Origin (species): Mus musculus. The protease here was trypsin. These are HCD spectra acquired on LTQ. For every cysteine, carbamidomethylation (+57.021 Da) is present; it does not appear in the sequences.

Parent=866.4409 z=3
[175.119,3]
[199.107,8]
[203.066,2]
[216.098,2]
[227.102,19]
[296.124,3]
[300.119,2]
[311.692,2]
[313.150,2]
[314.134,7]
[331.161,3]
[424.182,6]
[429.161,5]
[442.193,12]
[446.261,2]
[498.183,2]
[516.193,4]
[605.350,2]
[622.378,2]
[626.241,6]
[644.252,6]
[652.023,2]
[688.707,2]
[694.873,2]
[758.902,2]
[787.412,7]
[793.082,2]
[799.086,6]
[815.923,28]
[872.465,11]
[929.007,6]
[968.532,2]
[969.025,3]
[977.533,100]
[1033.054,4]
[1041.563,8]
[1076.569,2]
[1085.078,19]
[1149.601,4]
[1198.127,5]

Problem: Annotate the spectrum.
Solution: 175.12: y1; 622.38: y5; 311.69: y5 2+; 446.26: y8 2+; 694.87: y15 2+; 758.90: y17 2+; 787.41: y18 2+; 815.92: y19 2+; 872.47: y20 2+; 929.01: y21 2+; 977.53: y22 2+; 1041.56: y23 2+; 1085.08: y24 2+; 1149.60: y25 2+; 1198.13: y26 2+; 799.09: y26 3+; 203.07: b2; 300.12: b3; 429.16: b4; 516.19: b5; 644.25: b6; 605.35: y5-NH3; 968.53: y22-H2O 2+; 969.03: y22-NH3 2+; 1033.05: y23-NH3 2+; 1076.57: y24-NH3 2+; 498.18: b5-H2O; 626.24: b6-H2O; 199.11: int. PT; 216.10: int. SQ; 227.10: int. PE; 296.12: int. PES-H2O; 313.15: int. SQP; 314.13: int. PES; 442.19: int. PESQ

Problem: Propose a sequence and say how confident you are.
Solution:
#1 SDPESQPLLGGGAGGPSAGAPTAPPPRR (prob. 0.99)